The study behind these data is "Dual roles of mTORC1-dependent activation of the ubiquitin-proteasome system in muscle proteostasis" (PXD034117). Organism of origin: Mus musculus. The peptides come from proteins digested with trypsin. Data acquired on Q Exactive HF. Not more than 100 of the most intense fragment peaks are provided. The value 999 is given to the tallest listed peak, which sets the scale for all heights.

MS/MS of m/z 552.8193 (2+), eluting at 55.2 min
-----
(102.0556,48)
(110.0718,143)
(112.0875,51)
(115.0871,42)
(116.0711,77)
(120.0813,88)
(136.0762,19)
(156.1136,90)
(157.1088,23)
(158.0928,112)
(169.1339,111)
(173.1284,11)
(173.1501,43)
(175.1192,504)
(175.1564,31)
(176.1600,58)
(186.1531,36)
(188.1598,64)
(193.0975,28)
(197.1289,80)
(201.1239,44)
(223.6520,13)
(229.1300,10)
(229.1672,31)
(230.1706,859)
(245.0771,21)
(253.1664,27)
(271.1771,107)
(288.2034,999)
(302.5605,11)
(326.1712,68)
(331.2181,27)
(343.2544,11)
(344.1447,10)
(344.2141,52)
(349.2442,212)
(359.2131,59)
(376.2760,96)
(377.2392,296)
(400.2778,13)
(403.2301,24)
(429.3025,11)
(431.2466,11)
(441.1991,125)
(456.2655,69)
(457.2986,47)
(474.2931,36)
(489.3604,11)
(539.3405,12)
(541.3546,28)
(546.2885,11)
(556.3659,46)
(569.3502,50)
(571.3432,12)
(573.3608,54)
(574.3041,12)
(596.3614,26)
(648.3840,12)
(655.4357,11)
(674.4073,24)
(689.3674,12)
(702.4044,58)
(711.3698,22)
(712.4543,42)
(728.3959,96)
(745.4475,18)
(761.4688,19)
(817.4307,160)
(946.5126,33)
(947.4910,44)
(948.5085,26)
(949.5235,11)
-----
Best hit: (tmt)-FPVEDIR
Probability correct: 99%
Modifications: a TMT 6/10/11-plex tag on the N-terminus; Formula: C48[13C]4H82N11[15N]O14; Precursor error: +5.7 ppm; Matched intensity: 72%; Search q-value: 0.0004; From protein: Translation factor Guf1, mitochondrial (Guf1, Q8C3X4); Location: 45-51; Neutral mass: 1103.624 Da
Ions assigned:
102.06,imm. E
112.09,imm. R-NH3
120.08,imm. F
157.11,y1-H2O
158.09,y1-NH3
169.13,int(PV-CO)
175.12,y1
197.13,int(PV)
230.17,whole tag
245.08,int(ED)
271.18,y2-NH3
288.20,y2
326.17,int(PVE)
344.14,int(VED)
349.24,a1
377.24,b1
403.23,y3
441.20,int(PVED)
474.29,b2
573.36,b3
674.41,a4
702.40,b4
711.37,y6-NH3
728.40,y6
817.43,b5